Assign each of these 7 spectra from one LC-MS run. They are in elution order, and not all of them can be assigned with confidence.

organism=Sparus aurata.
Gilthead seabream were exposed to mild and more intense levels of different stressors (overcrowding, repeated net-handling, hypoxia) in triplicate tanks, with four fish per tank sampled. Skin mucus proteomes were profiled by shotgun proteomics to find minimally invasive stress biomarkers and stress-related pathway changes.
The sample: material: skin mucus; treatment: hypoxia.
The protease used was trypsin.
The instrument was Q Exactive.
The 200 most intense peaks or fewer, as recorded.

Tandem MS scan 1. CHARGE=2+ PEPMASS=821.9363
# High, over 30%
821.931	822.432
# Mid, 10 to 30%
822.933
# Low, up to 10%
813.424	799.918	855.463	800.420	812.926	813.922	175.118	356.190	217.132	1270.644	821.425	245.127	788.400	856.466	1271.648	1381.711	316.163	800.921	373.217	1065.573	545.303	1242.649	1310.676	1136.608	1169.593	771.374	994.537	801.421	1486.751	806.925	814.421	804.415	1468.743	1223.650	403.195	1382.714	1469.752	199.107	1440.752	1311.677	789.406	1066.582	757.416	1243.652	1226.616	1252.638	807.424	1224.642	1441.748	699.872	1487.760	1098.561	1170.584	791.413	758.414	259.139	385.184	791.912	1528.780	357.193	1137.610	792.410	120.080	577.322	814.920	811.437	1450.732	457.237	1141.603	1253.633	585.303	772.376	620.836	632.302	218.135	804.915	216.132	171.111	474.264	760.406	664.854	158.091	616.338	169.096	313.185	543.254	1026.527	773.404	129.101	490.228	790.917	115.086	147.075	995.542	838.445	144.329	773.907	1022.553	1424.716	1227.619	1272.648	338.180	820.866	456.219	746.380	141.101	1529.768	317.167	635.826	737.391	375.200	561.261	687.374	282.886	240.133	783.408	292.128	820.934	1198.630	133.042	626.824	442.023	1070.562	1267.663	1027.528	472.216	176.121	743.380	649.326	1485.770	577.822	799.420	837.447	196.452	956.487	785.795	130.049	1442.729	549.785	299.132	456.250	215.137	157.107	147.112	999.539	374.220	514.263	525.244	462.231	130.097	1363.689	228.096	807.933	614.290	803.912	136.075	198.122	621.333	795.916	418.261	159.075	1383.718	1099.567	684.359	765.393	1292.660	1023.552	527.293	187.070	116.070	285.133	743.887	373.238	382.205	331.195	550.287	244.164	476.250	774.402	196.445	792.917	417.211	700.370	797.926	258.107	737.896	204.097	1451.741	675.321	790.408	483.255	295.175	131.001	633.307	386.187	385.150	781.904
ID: PFASSAARPAAAATPTR (0.99)
Order taken from the database: P9-A10
Fragment annotation: parent++ at 821.931, parent++ isotope at 822.432, parent++ 2nd isotope at 822.933, parent-NH3++ at 813.424, y9+ at 855.463, parent-H2O++ at 812.926, parent-NH3++ isotope at 813.922, y1+ at 175.118, y3-NH3+ at 356.190, a2+ at 217.132, b14+ at 1270.644, b2+ at 245.127, b8+ at 788.400, y9+ isotope at 856.466, b14+ isotope at 1271.648, y15-NH3+ at 1381.711, b3+ at 316.163, y3+ at 373.217, y11-NH3+ at 1065.573, y5+ at 545.303, a14+ at 1242.649, y14-NH3+ at 1310.676, y12-NH3+ at 1136.608, b13+ at 1169.593, b8-NH3+ at 771.374, y10-NH3+ at 994.537, parent-NH3++ 2nd isotope at 814.421, b16+ at 1468.743, y13-NH3+ at 1223.650, b4+ at 403.195, y15-NH3+ isotope at 1382.714, b16+ isotope at 1469.752, int. TP at 199.107, a16+ at 1440.752, y14-NH3+ isotope at 1311.677, b8+ isotope at 789.406, y11-NH3+ isotope at 1066.582, a14+ isotope at 1243.652, b14-H2O+ at 1252.638, a16+ isotope at 1441.748, y15++ at 699.872, b12+ at 1098.561, y2-NH3+ at 259.139, b4-H2O+ at 385.184, y16-NH3+ at 1528.780, y3-NH3+ isotope at 357.193, y12-NH3+ isotope at 1137.610, immonium F at 120.080, y12++ at 577.322, parent-NH3++ 3rd isotope at 814.920, b16-H2O+ at 1450.732, y4-NH3+ at 457.237, a13+ at 1141.603, b14-H2O+ isotope at 1253.633, b13++ at 585.303, b8-NH3+ isotope at 772.376, y13++ at 620.836, b7+ at 632.302, a2+ isotope at 218.135, int. TP-CO at 171.111, y4+ at 474.264, a8+ at 760.406, y1-NH3+ at 158.091, y6+ at 616.338, int. PA at 169.096, b6-H2O+ at 543.254, y16++ at 773.404, b5+ at 490.228, y10-NH3+ isotope at 995.542, y16++ isotope at 773.907, b14+ 2nd isotope at 1272.648, int. PA-CO at 141.101, b3+ isotope at 317.167, b14++ at 635.826, a4+ at 375.200, b6+ at 561.261, y7+ at 687.374, int. PAA at 240.133, b14-H2O++ at 626.824, a12+ at 1070.562, b5-H2O+ at 472.216, y1+ isotope at 176.121, y12++ isotope at 577.822, y9-H2O+ at 837.447, b10+ at 956.487, b12++ at 549.785, y4-H2O+ at 456.250, y1-H2O+ at 157.107, y3+ isotope at 374.220, b11++ at 514.263, a5+ at 462.231, b7-H2O+ at 614.290, y13++ isotope at 621.333, int. AS at 159.075, y15-NH3+ 2nd isotope at 1383.718, b12+ isotope at 1099.567, b15++ at 684.359, y5-H2O+ at 527.293, int. PAAAA at 382.205, b12++ isotope at 550.287, y16++ 2nd isotope at 774.402, y15++ isotope at 700.370, b16-H2O+ isotope at 1451.741, b8+ 2nd isotope at 790.408, int. PAAAAT at 483.255, b7+ isotope at 633.307, b4-H2O+ isotope at 386.187

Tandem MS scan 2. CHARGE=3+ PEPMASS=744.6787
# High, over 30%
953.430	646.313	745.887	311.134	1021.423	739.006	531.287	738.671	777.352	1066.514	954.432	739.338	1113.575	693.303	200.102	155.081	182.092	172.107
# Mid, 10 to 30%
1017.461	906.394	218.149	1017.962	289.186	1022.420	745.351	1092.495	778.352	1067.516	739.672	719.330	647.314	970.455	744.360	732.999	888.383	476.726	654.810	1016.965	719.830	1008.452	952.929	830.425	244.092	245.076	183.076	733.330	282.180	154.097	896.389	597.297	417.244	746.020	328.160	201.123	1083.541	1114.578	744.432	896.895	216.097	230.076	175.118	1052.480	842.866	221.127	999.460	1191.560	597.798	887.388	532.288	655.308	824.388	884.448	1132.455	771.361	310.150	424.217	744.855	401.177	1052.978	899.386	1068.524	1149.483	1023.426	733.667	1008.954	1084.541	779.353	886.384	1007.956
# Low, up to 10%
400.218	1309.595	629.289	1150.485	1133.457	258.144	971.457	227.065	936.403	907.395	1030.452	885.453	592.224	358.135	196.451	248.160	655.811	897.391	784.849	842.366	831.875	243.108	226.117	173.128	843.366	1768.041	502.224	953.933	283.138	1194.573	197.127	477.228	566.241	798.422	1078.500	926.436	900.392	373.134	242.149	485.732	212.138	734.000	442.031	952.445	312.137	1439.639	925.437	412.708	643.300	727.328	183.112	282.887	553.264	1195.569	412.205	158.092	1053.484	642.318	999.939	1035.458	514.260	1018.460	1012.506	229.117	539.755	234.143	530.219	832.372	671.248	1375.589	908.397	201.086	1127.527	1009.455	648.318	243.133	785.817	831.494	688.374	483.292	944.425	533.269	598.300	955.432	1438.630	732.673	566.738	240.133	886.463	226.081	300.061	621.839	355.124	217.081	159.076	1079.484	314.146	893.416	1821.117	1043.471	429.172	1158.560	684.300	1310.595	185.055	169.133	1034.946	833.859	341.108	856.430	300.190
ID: QAQLERDELQDEMN(deam)NQAAK (0.95)
Order taken from the database: R6-E8, A18-K19
Fragment annotation: b8-NH3+ at 953.430, y6+ at 646.313, b3-NH3+ at 311.134, y9+ at 1021.423, parent-H2O+++ isotope at 739.006, y5+ at 531.287, parent-H2O+++ at 738.671, y7+ at 777.352, b9-NH3+ at 1066.514, b8-NH3+ isotope at 954.432, parent-H2O+++ 2nd isotope at 739.338, b2+ at 200.102, b2-H2O+ at 182.092, a2+ at 172.107, y17++ isotope at 1017.461, y8+ at 906.394, y2+ at 218.149, y17++ 2nd isotope at 1017.962, y3+ at 289.186, y9+ isotope at 1022.420, y7+ isotope at 778.352, b9-NH3+ isotope at 1067.516, parent-H2O+++ 3rd isotope at 739.672, b12-H2O++ at 719.330, y6+ isotope at 647.314, b8+ at 970.455, y8-H2O+ at 888.383, b8-H2O++ at 476.726, b11-H2O++ at 654.810, y17++ at 1016.965, b12-H2O++ isotope at 719.830, y17-NH3++ at 1008.452, y16++ at 952.929, int. QD at 244.092, int. DE at 245.076, b2-NH3+ at 183.076, y15++ at 896.389, b10-H2O++ at 597.297, y4+ at 417.244, b3+ at 328.160, y2-NH3+ at 201.123, b9+ at 1083.541, y15++ isotope at 896.895, int. QD-CO at 216.097, int. N(deam)N at 230.076, y18++ at 1052.480, b14-H2O++ isotope at 842.866, b10-H2O++ isotope at 597.798, y15-H2O++ at 887.388, y5+ isotope at 532.288, b11-H2O++ isotope at 655.308, b7-NH3+ at 824.388, y10-NH3+ at 1132.455, b3-H2O+ at 310.150, b4-NH3+ at 424.217, int. ERD at 401.177, y18++ isotope at 1052.978, b15-H2O++ at 899.386, b9-NH3+ 2nd isotope at 1068.524, y10+ at 1149.483, y9+ 2nd isotope at 1023.426, y17-NH3++ isotope at 1008.954, b9+ isotope at 1084.541, y7+ 2nd isotope at 779.353, y4-NH3+ at 400.218, b11-NH3+ at 1309.595, y6-NH3+ at 629.289, y10+ isotope at 1150.485, y10-NH3+ isotope at 1133.457, b8+ isotope at 971.457, int. DE-H2O at 227.065, y8+ isotope at 907.395, int. N(deam)NQ at 358.135, b11-H2O++ 2nd isotope at 655.811, y15++ 2nd isotope at 897.391, b13-H2O++ at 784.849, b14-H2O++ at 842.366, y14++ at 831.875, int. NQ at 243.108, b14-H2O++ 2nd isotope at 843.366, b10-NH3+ at 1194.573, b8-H2O++ isotope at 477.228, y10-H2O++ at 566.241, int. QDE at 373.134, int. QL at 242.149, b8++ at 485.732, b8-H2O+ at 952.445, b3-NH3+ isotope at 312.137, b12-NH3+ isotope at 1439.639, b7-H2O++ isotope at 412.708, b5-NH3+ at 553.264, b10-NH3+ isotope at 1195.569, b7-H2O++ at 412.205, y18++ 2nd isotope at 1053.484, y5-NH3+ at 514.260, y17++ 3rd isotope at 1018.460, int. ERDE at 530.219, y14++ isotope at 832.372, y8+ 2nd isotope at 908.397, y17-NH3++ 2nd isotope at 1009.455, y6+ 2nd isotope at 648.318, int. LE at 243.133, y16-NH3++ at 944.425, b9-H2O++ at 533.269, b10-H2O++ 2nd isotope at 598.300, b8-NH3+ 2nd isotope at 955.432, b12-NH3+ at 1438.630, y10-H2O++ isotope at 566.738, int. QDE-H2O at 355.124, int. DE-CO at 217.081, int. NQA at 314.146, int. N(deam)NQA at 429.172, b11-NH3+ isotope at 1310.595, b18-NH3++ at 1034.946

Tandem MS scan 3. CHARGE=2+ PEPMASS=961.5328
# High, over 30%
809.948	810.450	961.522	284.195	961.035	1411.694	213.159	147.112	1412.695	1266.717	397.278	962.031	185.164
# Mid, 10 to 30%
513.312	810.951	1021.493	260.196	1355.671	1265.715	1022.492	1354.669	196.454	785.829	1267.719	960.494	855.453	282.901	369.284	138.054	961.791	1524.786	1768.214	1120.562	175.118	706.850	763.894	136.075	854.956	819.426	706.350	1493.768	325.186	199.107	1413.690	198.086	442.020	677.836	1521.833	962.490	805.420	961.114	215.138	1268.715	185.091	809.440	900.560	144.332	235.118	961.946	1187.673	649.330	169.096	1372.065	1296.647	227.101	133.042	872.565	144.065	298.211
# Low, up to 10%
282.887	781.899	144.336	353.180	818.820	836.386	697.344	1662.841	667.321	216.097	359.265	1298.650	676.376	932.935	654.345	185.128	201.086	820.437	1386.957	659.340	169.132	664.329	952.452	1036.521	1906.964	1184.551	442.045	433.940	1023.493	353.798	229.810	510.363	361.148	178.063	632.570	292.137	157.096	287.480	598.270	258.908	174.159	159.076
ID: LVALIGPHVSEAC(cam)QSVLK at M+1 (0.99)
Order taken from the database: L1-V2, P7-H8, S10-E11, C13-S15
Fragment annotation: b3+ at 284.195, y13+ at 1411.694, b2+ at 213.159, y1+ at 147.112, y13+ isotope at 1412.695, b4+ at 397.278, a2+ at 185.164, y9+ at 1021.493, y2+ at 260.196, y12+ isotope at 1355.671, y9+ isotope at 1022.492, y12+ at 1354.669, y16++ isotope at 855.453, a4+ at 369.284, y14+ at 1524.786, y10+ at 1120.562, y13++ isotope at 706.850, y16++ at 854.956, y15++ at 819.426, y13++ at 706.350, y13+ 2nd isotope at 1413.690, y12++ at 677.836, y7+ at 805.420, b9+ at 900.560, b12+ at 1187.673, immonium C(cam) at 133.042, a9+ at 872.565, int. ALI at 298.211, b15++ at 781.899, y13-H2O++ at 697.344, y3+ at 359.265, y9+ 2nd isotope at 1023.493, b5+ at 510.363, int. GPH at 292.137

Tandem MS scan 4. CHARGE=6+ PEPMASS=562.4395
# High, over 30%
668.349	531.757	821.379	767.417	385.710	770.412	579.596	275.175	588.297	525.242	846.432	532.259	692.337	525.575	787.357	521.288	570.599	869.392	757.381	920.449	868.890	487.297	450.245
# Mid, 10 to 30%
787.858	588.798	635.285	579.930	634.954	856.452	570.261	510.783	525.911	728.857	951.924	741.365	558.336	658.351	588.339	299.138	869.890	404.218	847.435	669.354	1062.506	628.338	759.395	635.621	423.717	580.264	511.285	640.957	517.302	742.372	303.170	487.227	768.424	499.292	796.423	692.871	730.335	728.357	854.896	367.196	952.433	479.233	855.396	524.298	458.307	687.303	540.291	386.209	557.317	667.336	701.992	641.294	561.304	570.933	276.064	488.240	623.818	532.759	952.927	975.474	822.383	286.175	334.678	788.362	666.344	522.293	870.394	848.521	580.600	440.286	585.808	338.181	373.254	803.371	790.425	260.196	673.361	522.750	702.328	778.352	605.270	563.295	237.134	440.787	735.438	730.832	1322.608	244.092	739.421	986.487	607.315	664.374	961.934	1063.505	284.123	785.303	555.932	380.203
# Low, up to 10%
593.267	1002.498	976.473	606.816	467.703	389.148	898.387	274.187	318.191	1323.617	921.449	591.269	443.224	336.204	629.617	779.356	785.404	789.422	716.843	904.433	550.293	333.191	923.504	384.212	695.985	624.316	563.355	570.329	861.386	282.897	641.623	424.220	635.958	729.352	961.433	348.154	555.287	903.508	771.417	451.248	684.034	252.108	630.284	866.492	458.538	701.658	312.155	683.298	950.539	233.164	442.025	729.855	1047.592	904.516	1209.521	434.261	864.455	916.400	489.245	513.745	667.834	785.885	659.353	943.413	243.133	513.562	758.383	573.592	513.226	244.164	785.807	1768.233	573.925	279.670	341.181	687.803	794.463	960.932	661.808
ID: LSHTEDHNQFLHNYPSLSALSESTHSSSIK at M+3 (0.99)
Order taken from the database: L1-H3, T4-D6, H7-N8, Q9-F10, P15-S16, I29-K30
Fragment annotation: y10++ at 531.757, b14+++ at 579.596, y11++ at 588.297, b13+++ at 525.242, y8+ at 846.432, y10++ isotope at 532.259, b13+++ isotope at 525.575, b13++ at 787.357, y5+ at 521.288, b14++ isotope at 869.392, b14++ at 868.890, b13++ isotope at 787.858, y11++ isotope at 588.798, b14+++ isotope at 579.930, b13+++ 2nd isotope at 525.911, b16-H2O++ at 951.924, y6+ at 658.351, b14++ 2nd isotope at 869.890, y8+ isotope at 847.435, y10+ at 1062.506, y7+ at 759.395, y8++ at 423.717, b14+++ 2nd isotope at 580.264, b16+++ at 640.957, b12+++ at 487.227, b12++ at 730.335, b16-H2O++ isotope at 952.433, y9-H2O++ at 479.233, y13++ at 667.336, b16+++ isotope at 641.294, y9++ at 488.240, y12++ at 623.818, y10++ 2nd isotope at 532.759, b16-H2O++ 2nd isotope at 952.927, y9+ at 975.474, b13++ 2nd isotope at 788.362, y5+ isotope at 522.293, b14++ 3rd isotope at 870.394, b14+++ 3rd isotope at 580.600, b3+ at 338.181, y2+ at 260.196, y10-H2O++ at 522.750, b13-H2O++ at 778.352, b10++ at 605.270, b12++ isotope at 730.832, b11+ at 1322.608, b16++ 2nd isotope at 961.934, y10+ isotope at 1063.505, y7++ at 380.203, y9+ isotope at 976.473, b8++ at 467.703, b11+ isotope at 1323.617, y12++ isotope at 624.316, b16+++ 2nd isotope at 641.623, y8++ isotope at 424.220, b16++ isotope at 961.433, int. YPS at 348.154, b6+ at 683.298, b10+ at 1209.521, y4+ at 434.261, y13++ isotope at 667.834, y6+ isotope at 659.353, b16++ at 960.932, b11++ at 661.808

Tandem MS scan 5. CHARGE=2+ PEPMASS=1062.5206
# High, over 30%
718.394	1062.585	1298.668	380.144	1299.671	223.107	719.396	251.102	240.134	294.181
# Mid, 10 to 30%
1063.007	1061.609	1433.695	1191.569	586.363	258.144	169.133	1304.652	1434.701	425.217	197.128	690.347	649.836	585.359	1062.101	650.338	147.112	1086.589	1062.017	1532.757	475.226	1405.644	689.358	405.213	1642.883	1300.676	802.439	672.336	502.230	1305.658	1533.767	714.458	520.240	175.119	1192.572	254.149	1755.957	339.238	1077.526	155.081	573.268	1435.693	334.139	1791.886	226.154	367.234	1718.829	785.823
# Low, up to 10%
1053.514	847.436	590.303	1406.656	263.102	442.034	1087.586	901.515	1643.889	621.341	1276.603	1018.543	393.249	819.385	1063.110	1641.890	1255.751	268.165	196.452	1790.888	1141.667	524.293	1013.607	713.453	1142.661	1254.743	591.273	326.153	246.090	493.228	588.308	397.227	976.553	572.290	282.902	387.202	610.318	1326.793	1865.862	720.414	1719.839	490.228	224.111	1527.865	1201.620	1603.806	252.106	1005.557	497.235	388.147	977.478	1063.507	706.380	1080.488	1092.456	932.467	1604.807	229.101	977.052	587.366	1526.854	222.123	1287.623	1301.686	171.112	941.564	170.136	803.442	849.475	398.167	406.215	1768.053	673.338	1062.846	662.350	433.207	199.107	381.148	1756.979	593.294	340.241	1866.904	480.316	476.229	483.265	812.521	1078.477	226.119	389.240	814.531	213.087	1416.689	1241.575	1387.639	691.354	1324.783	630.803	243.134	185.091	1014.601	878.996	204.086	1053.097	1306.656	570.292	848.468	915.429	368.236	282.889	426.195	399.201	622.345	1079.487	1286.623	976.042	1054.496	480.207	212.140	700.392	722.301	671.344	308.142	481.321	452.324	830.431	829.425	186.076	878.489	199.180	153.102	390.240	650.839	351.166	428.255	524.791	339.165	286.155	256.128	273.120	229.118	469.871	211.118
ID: EKFDAVELNTEEPPMVFK at M+1 (0.99)
Order taken from the database: E1-K2, T10-E11
Fragment annotation: y6+ at 718.394, y6+ isotope at 719.396, b2-H2O+ at 240.134, y2+ at 294.181, y12+ at 1433.695, y10+ at 1191.569, b2+ at 258.144, y11+ at 1304.652, y12+ isotope at 1434.701, int. PPMV at 425.217, b6+ at 690.347, y1+ at 147.112, parent++ at 1062.017, y13+ at 1532.757, b12+ at 1405.644, b3+ at 405.213, b6-H2O+ at 672.336, b4-H2O+ at 502.230, y11+ isotope at 1305.658, y13+ isotope at 1533.767, b4+ at 520.240, y10+ isotope at 1192.572, y9+ at 1077.526, b5-H2O+ at 573.268, y12+ 2nd isotope at 1435.693, int. FDA at 334.139, y15+ at 1718.829, parent-NH3++ at 1053.514, y7+ at 847.436, b12+ isotope at 1406.656, y5+ at 621.341, b11+ at 1276.603, y3+ at 393.249, b7+ at 819.385, y4+ at 524.293, b5+ at 591.273, int. PPM at 326.153, int. PPMVF at 572.290, b3-H2O+ at 387.202, y15+ isotope at 1719.839, y14+ at 1603.806, b8+ at 932.467, y14+ isotope at 1604.807, y11-NH3+ at 1287.623, b3+ isotope at 406.215, b6-H2O+ isotope at 673.338, a6+ at 662.350, int. FDAV at 433.207, b12-H2O+ at 1387.639, b6+ isotope at 691.354, y11+ 2nd isotope at 1306.656, b16++ at 915.429, y5+ isotope at 622.345, y7-H2O+ isotope at 830.431, y7-H2O+ at 829.425

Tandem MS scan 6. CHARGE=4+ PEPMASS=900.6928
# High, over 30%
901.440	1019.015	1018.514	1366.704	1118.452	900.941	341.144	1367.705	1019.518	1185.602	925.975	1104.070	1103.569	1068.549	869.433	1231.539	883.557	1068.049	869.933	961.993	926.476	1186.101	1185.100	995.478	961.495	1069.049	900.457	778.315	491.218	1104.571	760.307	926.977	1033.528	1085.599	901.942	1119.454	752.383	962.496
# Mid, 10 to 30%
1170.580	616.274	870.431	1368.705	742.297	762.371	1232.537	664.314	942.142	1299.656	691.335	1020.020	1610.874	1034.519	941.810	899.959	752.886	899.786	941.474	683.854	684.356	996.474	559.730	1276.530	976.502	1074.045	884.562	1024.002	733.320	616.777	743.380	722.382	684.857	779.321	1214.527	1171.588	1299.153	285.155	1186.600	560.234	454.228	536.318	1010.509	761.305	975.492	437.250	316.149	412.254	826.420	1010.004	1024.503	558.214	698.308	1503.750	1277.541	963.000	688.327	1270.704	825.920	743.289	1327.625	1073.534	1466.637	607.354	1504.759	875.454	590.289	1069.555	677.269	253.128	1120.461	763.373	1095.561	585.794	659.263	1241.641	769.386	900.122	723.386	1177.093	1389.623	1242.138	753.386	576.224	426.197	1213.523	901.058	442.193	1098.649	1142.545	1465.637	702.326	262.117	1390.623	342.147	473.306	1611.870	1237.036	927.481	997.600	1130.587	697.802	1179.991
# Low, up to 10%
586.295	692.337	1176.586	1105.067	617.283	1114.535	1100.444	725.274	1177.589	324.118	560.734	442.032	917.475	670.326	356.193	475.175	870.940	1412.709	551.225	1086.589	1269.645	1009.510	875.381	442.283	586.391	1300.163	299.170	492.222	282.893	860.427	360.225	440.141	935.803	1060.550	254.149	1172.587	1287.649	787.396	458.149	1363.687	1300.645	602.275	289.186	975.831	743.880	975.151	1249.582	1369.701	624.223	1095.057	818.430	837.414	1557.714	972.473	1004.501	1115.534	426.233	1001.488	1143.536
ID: SN(deam)GTNTTTPQDIYAVNAISFHPVHGTLATVGSDGR (0.80); or SNGTN(deam)TTTPQDIYAVNAISFHPVHGTLATVGSDGR (0.15)
Fragment annotation for the leading candidate: y20++ isotope at 1019.015, y20++ at 1018.514, y14+ at 1366.704, b11+ at 1118.452, int. PQD at 341.144, y14+ isotope at 1367.705, y20++ 2nd isotope at 1019.518, y23++ isotope at 1185.602, y18++ at 925.975, y22++ isotope at 1104.070, y22++ at 1103.569, y21++ isotope at 1068.549, y17++ at 869.433, b12+ at 1231.539, y21++ at 1068.049, y17++ isotope at 869.933, y19++ isotope at 961.993, y18++ isotope at 926.476, y23++ 2nd isotope at 1186.101, y23++ at 1185.100, y19++ at 961.495, y21++ 2nd isotope at 1069.049, b8+ at 778.315, y5+ at 491.218, y22++ 2nd isotope at 1104.571, b8-H2O+ at 760.307, y18++ 2nd isotope at 926.977, y11+ at 1033.528, b11+ isotope at 1119.454, y15++ at 752.383, y19++ 2nd isotope at 962.496, y12+ at 1170.580, y17++ 2nd isotope at 870.431, y14+ 2nd isotope at 1368.705, y8+ at 762.371, b12+ isotope at 1232.537, y27+++ 2nd isotope at 942.142, y25++ isotope at 1299.656, y7+ at 691.335, y20++ 3rd isotope at 1020.020, y27+++ isotope at 941.810, y15++ isotope at 752.886, y27+++ at 941.474, y14++ at 683.854, y14++ isotope at 684.356, y10+ at 976.502, y15-H2O++ at 743.380, y14++ 2nd isotope at 684.857, b8+ isotope at 779.321, b12-H2O+ isotope at 1214.527, y12+ isotope at 1171.588, y25++ at 1299.153, int. AVN at 285.155, y23++ 3rd isotope at 1186.600, int. PQDI at 454.228, y20-NH3++ isotope at 1010.509, b8-H2O+ isotope at 761.305, y28+++ isotope at 975.492, y16++ isotope at 826.420, y20-NH3++ at 1010.004, b6-H2O+ at 558.214, y15+ at 1503.750, y19++ 3rd isotope at 963.000, int. PQDIYA at 688.327, y16++ at 825.920, b14+ isotope at 1466.637, y15+ isotope at 1504.759, y9+ at 875.454, y6+ at 590.289, y21++ 3rd isotope at 1069.555, b7+ at 677.269, b11+ 2nd isotope at 1120.461, y8+ isotope at 763.373, y22-NH3++ isotope at 1095.561, y12++ at 585.794, b7-H2O+ at 659.263, y24++ at 1241.641, y23-NH3++ isotope at 1177.093, y24++ isotope at 1242.138, y15++ 2nd isotope at 753.386, b6+ at 576.224, b12-H2O+ at 1213.523, int. TPQD at 442.193, b34+++ at 1142.545, b14+ at 1465.637, int. PQD isotope at 342.147, y18++ 3rd isotope at 927.481, y12++ isotope at 586.295, y7+ isotope at 692.337, y23-NH3++ at 1176.586, y22++ 3rd isotope at 1105.067, b11-H2O+ at 1100.444, y23-NH3++ 2nd isotope at 1177.589, int. AVNA at 356.193, b5+ at 475.175, y17++ 3rd isotope at 870.940, y13+ at 1269.645, y20-H2O++ at 1009.510, y25++ 2nd isotope at 1300.163, int. NAI at 299.170, y5+ isotope at 492.222, y17-H2O++ at 860.427, y12+ 2nd isotope at 1172.587, b5-NH3+ at 458.149, y28+++ 2nd isotope at 975.831, y15-H2O++ isotope at 743.880, y28+++ at 975.151, y14+ 3rd isotope at 1369.701, y22-NH3++ at 1095.057

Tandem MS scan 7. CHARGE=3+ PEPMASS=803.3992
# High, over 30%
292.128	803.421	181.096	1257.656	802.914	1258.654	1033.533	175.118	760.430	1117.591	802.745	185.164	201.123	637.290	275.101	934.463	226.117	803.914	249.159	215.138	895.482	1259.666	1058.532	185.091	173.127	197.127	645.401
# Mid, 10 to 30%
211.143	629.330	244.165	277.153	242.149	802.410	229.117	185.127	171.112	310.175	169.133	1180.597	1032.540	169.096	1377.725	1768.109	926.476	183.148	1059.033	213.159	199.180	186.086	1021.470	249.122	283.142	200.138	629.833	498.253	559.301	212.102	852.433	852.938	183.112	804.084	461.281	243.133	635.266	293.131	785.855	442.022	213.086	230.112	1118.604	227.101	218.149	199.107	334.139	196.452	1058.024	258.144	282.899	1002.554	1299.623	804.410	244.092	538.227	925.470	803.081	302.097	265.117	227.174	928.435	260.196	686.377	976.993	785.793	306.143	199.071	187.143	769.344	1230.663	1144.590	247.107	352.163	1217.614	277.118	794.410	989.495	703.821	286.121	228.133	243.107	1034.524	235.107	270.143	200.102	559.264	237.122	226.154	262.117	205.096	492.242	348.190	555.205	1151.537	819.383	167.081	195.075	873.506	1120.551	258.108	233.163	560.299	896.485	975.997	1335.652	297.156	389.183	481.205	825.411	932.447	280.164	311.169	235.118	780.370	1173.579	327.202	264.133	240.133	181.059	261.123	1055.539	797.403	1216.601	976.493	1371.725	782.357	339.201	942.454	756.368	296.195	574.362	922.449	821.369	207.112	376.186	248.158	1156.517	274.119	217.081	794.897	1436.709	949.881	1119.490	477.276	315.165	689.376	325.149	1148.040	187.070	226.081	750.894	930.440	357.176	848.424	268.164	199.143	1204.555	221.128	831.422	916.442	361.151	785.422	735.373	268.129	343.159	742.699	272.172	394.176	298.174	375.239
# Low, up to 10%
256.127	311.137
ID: YQYTFGFELPQHGQLVSTYK at M+2 (0.90)
Order taken from the database: Y1-Q2, Y3-F5, G6-L9, P10-Q11, G13-V16, S17-T18, Y19-K20
Fragment annotation: b2+ at 292.128, y11+ at 1257.656, y11+ isotope at 1258.654, b2-NH3+ at 275.101, y8+ at 895.482, y11+ 2nd isotope at 1259.666, y18++ isotope at 1058.532, y11++ at 629.330, y2+ at 310.175, y9+ at 1032.540, y18++ 2nd isotope at 1059.033, y11++ isotope at 629.833, y4+ at 498.253, y15++ at 852.433, y15++ isotope at 852.938, b2+ isotope at 293.131, y18++ at 1058.024, b4-H2O+ at 538.227, y8+ isotope at 896.485, a2+ at 264.133, b2-H2O+ at 274.119